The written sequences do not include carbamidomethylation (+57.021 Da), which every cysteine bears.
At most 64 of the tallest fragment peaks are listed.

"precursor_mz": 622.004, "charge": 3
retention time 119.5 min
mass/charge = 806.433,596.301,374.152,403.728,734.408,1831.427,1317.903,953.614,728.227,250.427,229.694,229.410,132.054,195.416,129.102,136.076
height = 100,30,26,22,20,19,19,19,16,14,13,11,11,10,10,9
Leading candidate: SPLCLLSSSLPLSSQFK (weak)
Measured neutral mass: 1862.990 Da
Identified fragments:
129.10 → y1-H2O
403.73 → y7++
596.30 → y5
806.43 → y7

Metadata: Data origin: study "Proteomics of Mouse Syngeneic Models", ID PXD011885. Source species: Mus musculus. Ten commonly used mouse syngeneic tumor models were characterised by proteomics, alongside genomics and transcriptomics, to compare them with human tumors for immuno-oncology model selection. Cells grown in vitro and tumors grown in immunocompetent strain-matched mice were split into membrane-enriched and soluble fractions. These runs are membrane fractions, one per model. Conditions of this sample: strain: A20; tumor type: B cell lymphoma; extract: membrane-enriched fraction. Digestion was done with trypsin. Fragment spectra were generated by HCD and measured on Q Exactive.